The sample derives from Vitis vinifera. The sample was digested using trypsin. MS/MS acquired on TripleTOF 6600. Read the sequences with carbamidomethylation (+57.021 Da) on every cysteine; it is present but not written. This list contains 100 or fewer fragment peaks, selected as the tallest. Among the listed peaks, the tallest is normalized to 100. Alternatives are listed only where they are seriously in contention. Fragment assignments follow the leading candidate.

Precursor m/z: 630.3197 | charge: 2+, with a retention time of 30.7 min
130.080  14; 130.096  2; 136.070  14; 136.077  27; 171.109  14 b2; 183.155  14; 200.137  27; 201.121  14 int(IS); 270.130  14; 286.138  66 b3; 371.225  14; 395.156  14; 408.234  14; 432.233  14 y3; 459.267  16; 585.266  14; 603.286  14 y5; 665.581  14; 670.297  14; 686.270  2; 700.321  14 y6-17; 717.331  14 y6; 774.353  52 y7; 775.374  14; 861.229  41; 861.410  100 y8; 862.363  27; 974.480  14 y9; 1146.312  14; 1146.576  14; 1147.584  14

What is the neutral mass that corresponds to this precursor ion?
It is 1258.625 Da, since (m/z − 1.00728) × 2 gives that value.

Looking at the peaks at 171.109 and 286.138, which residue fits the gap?
Spacing 115.029 -> aspartate (D), residue mass 115.027.

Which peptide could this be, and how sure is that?
LGDISGNGNAWR
Assignment confidence: 90%

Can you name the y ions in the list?
y3, y5, y6, y7, y8 and y9.

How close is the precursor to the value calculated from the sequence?
The m/z calculates to 630.3100, so the error is +15.4 ppm.

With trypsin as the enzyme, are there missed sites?
No.